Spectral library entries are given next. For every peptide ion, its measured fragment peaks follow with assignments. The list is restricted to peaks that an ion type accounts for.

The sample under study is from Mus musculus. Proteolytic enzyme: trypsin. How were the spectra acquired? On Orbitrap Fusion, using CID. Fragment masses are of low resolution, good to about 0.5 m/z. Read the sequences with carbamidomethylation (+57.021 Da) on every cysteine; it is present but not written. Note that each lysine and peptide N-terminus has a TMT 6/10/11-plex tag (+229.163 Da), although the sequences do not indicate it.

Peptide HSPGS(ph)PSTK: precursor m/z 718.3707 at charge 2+
(367.22,2.8) [b1]
(454.21,7.1) [b2]
(477.39,1.2) [y2]
(661.43,21.4) [y4]
(669.47,100.0) [precursor-H3PO4 2+]
(677.39,16.5) [b5-H3PO4]
(678.38,5.7) [b5-H3PO4 isotope]
(709.39,15.5) [precursor-H2O 2+]
(884.50,2.8) [y7-H3PO4]
(971.47,1.3) [y8-H3PO4]
(982.39,4.9) [y7]
Confidence: 95%
Other contenders: HSPGSPS(ph)TK 5%

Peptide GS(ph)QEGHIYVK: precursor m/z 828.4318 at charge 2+
(613.37,1.3) [b4-H3PO4]
(638.37,2.0) [y3]
(779.50,100.0) [precursor-H3PO4 2+]
(807.72,2.3) [b6-H3PO4]
(1018.45,1.2) [b7]
Confidence: 99%